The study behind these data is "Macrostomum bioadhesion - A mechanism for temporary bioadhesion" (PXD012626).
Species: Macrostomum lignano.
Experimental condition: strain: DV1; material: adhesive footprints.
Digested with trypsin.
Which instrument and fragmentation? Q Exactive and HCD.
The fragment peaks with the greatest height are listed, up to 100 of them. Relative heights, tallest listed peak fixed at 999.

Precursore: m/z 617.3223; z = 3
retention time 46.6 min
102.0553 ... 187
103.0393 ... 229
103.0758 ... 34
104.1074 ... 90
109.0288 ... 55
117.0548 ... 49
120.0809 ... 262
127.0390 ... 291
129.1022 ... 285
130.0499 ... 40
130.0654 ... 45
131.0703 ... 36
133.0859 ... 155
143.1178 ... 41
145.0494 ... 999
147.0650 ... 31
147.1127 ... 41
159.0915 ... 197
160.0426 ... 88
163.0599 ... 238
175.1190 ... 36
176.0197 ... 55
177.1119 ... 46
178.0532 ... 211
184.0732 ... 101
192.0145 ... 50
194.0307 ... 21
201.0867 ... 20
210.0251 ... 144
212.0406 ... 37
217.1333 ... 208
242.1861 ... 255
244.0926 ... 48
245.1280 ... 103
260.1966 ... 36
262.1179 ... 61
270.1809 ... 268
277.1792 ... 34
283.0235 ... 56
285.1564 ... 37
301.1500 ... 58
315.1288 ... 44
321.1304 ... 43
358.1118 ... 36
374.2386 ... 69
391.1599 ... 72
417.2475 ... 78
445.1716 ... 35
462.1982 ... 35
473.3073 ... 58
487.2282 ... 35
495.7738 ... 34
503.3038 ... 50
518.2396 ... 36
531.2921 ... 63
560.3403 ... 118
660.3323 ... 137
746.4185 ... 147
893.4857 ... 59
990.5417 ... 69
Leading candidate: [Carbamidomethyl]-VLFNEAEPFWSVNIK
P(correct): 75%
Measured neutral mass: 1848.945 Da
Fragment matches:
* 129.1022 = a1
* 270.1809 = b2
* 120.0809 = imm. F
* 242.1861 = a2
* 159.0915 = imm. W
* 102.0553 = imm. E
* 746.4185 = y6
* 660.3323 = b5
* 560.3403 = y5
* 417.2475 = b3
* 391.1599 = int FNE
* 990.5417 = y8
* 374.2386 = y3
* 531.2921 = b4
* 893.4857 = y7
* 473.3073 = y4
* 301.1500 = int SVN
* 315.1288 = int NEA
* 147.1127 = y1
* 260.1966 = y2
* 518.2396 = int PFWS
* 487.2282 = int WSVN
* 462.1982 = int FNEA
* 495.7738 = y8^2